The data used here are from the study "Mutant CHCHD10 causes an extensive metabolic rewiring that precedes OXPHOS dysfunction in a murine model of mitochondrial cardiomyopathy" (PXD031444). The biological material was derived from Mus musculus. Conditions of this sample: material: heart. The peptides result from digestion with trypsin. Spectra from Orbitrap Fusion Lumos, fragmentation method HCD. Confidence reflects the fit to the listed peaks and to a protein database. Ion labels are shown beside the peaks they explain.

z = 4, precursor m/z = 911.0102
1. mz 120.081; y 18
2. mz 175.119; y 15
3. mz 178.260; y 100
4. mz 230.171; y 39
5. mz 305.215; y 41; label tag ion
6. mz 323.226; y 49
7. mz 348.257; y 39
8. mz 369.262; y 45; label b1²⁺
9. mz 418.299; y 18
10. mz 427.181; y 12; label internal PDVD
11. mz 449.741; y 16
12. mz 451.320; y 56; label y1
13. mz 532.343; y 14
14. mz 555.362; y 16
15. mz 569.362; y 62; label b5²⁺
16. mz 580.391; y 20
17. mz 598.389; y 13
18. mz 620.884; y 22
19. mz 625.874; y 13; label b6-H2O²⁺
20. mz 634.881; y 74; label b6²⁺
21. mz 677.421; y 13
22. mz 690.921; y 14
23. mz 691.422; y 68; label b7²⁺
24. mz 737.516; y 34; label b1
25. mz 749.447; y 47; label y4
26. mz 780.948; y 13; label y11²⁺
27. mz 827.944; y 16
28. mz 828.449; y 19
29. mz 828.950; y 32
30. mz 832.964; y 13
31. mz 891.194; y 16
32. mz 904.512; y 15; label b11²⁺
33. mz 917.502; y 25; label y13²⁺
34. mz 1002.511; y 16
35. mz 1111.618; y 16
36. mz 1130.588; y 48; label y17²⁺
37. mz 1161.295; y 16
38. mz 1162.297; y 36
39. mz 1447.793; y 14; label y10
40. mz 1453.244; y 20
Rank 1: (tmtpro)-K(tmtpro)PTTTMIPDVDC(cam)LLWAIGRDPNSK(tmtpro) - 90%
Mods: a TMTpro tag on the N-terminus, a TMTpro tag on K1, carbamidomethylation on C12 and a TMTpro tag on K24 | Formula: C143[13C]21H269N35[15N]6O46S2 | Theoretical neutral mass: 3639.9938 Da | Precursor error: +4.9 ppm | Intensity explained: 48% | Backbone bonds with an ion: 9 of 23 | Source protein: Glutathione reductase, mitochondrial (Gsr, P47791) | Residues: 295-318 | Order taken from the database: P2-T5, P8-D11, C12-L13, W15-D20, P21-S23